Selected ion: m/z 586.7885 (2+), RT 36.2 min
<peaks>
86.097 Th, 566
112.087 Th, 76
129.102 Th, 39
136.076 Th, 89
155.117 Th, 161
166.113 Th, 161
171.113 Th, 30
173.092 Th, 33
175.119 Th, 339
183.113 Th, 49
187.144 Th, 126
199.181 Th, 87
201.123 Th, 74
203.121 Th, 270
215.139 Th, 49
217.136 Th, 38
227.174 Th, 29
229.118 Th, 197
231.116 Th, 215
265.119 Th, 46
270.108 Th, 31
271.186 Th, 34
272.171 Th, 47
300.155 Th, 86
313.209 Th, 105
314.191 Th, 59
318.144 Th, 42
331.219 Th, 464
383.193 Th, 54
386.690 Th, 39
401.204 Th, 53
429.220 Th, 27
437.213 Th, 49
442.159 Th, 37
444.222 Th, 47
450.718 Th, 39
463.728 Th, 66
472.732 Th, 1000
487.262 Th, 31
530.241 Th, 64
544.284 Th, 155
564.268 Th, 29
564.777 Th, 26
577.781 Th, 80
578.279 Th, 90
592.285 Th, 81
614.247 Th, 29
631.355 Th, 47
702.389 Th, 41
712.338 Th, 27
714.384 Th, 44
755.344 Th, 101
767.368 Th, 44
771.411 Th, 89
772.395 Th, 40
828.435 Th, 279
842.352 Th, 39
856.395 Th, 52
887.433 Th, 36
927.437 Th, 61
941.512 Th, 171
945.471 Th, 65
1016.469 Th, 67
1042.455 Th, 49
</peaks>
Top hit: LDATYYDRR
Certainty: very high
Mods: none; Formula: C51H77N15O17; Error: +0.2 ppm; Explained intensity: 60%; Backbone bonds with an ion: 7 of 8; Measured neutral mass: 1171.562 Da; Peptide ends: one end was not made by the enzyme
Peaks accounted for: 86.097 = imm. L/I, 112.087 = imm. R-NH3, 136.076 = imm. Y, 173.092 = int(AT), 175.119 = y1, 201.123 = a2, 229.118 = b2, 265.119 = int(TY), 300.155 = b3, 313.209 = y2-H2O, 314.191 = y2-NH3, 331.219 = y2, 383.193 = b4-H2O, 386.690 = y5++, 401.204 = b4, 429.220 = y3-NH3, 437.213 = y6++, 442.159 = int(YYD), 463.728 = y7-H2O++, 472.732 = y7++, 530.241 = y8++, 564.268 = b5, 577.781 = p-H2O++, 578.279 = p-NH3++, 592.285 = y4-NH3, 755.344 = y5-NH3, 842.352 = b7, 856.395 = y6-NH3, 927.437 = y7-NH3, 1042.455 = y8-NH3

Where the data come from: Taxonomy: Maribacter sp. MAR_2009_72. Sample details: strain: MAR_2009_72 (DSM 29384); material: cells; medium: HaHa_100V with 0.3 g/L casamino acids; treatment: galactose; dose: 2 g/L; time: harvest at OD600 0.25. Cleaved with trypsin. Acquired on Q Exactive HF with HCD.